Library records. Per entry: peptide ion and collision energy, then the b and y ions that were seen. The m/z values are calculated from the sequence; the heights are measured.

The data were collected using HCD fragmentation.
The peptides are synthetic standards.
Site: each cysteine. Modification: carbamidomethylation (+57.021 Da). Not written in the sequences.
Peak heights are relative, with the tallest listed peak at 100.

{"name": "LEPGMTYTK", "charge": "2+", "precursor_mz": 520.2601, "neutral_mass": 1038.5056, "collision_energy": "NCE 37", "Mz": [147.113,243.134,248.160,399.197,411.224,512.271,643.312,700.333,797.386], "height": [58,51,44,92,38,38,26,100,99], "label": ["y1","b2","y2","y7++","y3","y4","y5","y6","y7"]}

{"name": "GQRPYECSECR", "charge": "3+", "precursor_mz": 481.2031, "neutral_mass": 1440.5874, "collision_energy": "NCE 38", "Mz": [175.119,335.150,342.188,464.192,551.224,602.305,628.761,711.255,731.347,840.297], "height": [82,90,46,36,100,44,23,52,60,22], "label": ["y1","y2","b3","y3","y4","b5","y9++","y5","b6","y6"]}

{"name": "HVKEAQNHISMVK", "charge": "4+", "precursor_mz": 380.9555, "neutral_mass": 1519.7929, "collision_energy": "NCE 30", "Mz": [147.113,183.118,237.135,246.181,247.640,283.158,315.495,353.189,357.702,365.230,377.222,382.200,404.209,414.723,425.880,464.254,472.738,478.753,494.272,514.271,529.281,572.797,577.338,578.793,638.317,693.368,714.397,807.411,828.440], "height": [54,1,69,47,13,4,10,3,5,4,14,39,8,5,1,88,100,1,3,5,12,31,15,1,4,4,3,17,3], "label": ["y1","b3++","b2","y2","b4++","b5++","b8+++","b9+++","y6++","b3","y3","b10+++","b7++","y7++","b11+++","y4","b8++","y8++","b4","y9++","b9++","b10++","y5","y10++","b11++","b6","y6","b7","y7"]}

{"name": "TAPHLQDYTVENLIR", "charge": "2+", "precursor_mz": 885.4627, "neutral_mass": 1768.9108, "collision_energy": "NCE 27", "Mz": [173.092,175.119,270.145,288.203,401.287,407.204,515.330,520.288,644.373,648.346,685.323,743.441,750.894,763.373,799.420,834.939,844.489,926.437,1007.552,1027.484,1122.579,1126.553,1250.638,1255.595,1363.722,1369.638,1482.722,1500.781,1595.806,1597.833], "height": [1,2,1,1,1,6,2,5,2,2,1,1,8,2,100,3,3,1,6,1,7,1,14,1,12,1,1,3,1,1], "label": ["b2","y1","b3","y2","y3","b4","y4","b5","y5","b6","b12++","y6","y12++","b7","y13++","y14++","y7","b8","y8","b9","y9","b10","y10","b11","y11","b12","b13","y12","b14","y13"]}

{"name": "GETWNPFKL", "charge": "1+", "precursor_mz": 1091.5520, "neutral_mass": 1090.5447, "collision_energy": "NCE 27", "Mz": [260.197,504.318,588.241,618.361,685.294,804.440,832.362,905.488,960.457], "height": [24,100,7,21,8,11,17,15,11], "label": ["y2","y4","b5","y5","b6","y6","b7","y7","b8"]}

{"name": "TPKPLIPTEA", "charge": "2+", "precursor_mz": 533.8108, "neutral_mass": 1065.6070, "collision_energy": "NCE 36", "Mz": [199.108,219.098,269.173,320.145,325.715,327.203,374.242,417.198,424.255,424.766,489.287,530.282,537.340,650.424,740.419,747.476,848.524,868.514], "height": [27,8,1,10,1,16,1,32,5,1,1,1,18,100,1,1,5,1], "label": ["b2","y2","b5++","y3","b6++","b3","b7++","y4","b4","b8++","b9++","y5","b5","b6","y7","b7","b8","y8"]}

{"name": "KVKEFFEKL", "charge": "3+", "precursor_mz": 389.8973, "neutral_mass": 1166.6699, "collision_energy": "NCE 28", "Mz": [132.102,228.171,260.197,268.658,316.692,342.192,356.266,389.239,390.226,454.747,470.761,485.308,518.795,520.295,536.308,632.377,683.376,779.445,812.419,908.488,940.514], "height": [68,45,95,14,7,8,8,63,45,15,65,9,11,100,93,9,32,8,50,27,13], "label": ["y1","b2","y2","y4++","b5++","y5++","b3","y3","b6++","b7++","y7++","b4","b8++","y8++","y4","b5","y5","b6","y6","b7","y7"]}

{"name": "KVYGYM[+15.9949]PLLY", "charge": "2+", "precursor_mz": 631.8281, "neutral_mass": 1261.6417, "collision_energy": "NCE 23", "Mz": [182.081,228.171,295.165,379.681,391.234,408.249,428.207,448.255,484.749,505.302,541.291,611.319,652.337,758.354,855.407,872.422,968.491,1035.486,1081.575], "height": [53,4,65,23,6,2,22,2,54,44,55,23,18,73,3,2,100,7,57], "label": ["y1","b2","y2","b6++","b3","y3","b7++","b4","b8++","y4","b9++","b5","y5","b6","b7","y7","b8","y8","b9"]}